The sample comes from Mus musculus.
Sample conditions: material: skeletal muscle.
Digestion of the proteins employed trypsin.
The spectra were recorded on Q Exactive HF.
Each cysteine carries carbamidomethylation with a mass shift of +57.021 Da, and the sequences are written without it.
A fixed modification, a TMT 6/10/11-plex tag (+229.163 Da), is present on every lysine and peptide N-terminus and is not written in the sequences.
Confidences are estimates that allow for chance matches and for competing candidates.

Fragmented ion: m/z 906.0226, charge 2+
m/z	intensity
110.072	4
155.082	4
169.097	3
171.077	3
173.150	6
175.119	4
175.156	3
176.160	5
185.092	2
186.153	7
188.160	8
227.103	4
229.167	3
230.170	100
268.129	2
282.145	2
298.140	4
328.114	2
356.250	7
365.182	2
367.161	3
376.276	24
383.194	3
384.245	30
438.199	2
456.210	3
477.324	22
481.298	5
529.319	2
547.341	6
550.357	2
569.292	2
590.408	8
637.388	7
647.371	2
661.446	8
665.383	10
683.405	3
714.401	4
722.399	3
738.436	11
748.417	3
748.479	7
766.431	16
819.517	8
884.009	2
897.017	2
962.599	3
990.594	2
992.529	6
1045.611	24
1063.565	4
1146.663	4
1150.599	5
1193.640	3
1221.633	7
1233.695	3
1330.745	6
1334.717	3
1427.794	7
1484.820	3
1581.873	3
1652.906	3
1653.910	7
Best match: PGPPSTPEASAITK
ID confidence: 99%
Modifications: only the fixed ones
Theoretical neutral mass: 1810.0242 Da
Precursor mass error: +3.6 ppm
Backbone bonds with an ion: 12 of 13
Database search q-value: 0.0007
Order not shown by the fragments: P7-E8
Assignments: tag ion (230.170); b2 (384.245); y8 (1045.611); y1 (376.276); y2 (477.324); b6 (766.431); a6 (738.436); b5 (665.383); y3 (590.408); y4 (661.446); y6 (819.517); y12 (1427.794); y5 (748.479); a5 (637.388); a2 (356.250); b11 (1221.633); y11 (1330.745); b8 (992.529); b10 (1150.599); b3 (481.298); y12(2+) (714.401); int. PEA (298.140); y9 (1146.663); int. GP (155.082); int. PE (227.103); b9 (1063.565); b12 (1334.717); int. PPST (383.194); y13 (1484.820); b6-H2O (748.417); int. PEASA (456.210); a11 (1193.640); y10 (1233.695); b5-H2O (647.371); precursor-H2O(2+) (897.017); int. PS (185.092); int. PEASAI (569.292); int. PPS (282.145)